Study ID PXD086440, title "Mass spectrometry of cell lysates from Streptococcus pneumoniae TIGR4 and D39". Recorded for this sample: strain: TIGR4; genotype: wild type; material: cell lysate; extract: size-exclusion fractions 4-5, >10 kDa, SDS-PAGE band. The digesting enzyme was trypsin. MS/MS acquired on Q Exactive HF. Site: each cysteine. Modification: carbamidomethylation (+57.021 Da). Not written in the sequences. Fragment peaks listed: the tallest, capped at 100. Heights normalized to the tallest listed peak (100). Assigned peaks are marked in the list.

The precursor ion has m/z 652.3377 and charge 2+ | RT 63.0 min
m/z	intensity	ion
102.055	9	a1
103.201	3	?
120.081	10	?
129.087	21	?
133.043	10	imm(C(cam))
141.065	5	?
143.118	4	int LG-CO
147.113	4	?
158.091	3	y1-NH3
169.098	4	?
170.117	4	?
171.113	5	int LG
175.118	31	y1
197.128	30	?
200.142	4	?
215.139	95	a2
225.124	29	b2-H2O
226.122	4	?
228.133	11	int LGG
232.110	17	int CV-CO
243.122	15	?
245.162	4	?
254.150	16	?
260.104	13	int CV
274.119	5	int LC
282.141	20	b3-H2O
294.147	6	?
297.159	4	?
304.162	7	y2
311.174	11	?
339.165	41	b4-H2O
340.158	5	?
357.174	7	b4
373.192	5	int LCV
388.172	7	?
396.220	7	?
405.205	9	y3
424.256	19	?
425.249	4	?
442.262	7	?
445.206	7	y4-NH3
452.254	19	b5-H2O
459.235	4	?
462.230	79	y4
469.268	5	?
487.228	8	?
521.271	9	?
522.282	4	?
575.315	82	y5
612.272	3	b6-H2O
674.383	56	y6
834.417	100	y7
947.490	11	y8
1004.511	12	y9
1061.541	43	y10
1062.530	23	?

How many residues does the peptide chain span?
Peptide length = 12 residues.

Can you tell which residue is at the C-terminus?
The residue is arginine (R).

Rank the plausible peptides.
ELGGLCVIGTER (99%)

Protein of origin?
Protein translocase subunit SecA (secA, Q04J70, Streptococcus pneumoniae), residues 502 to 513.

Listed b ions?
b4.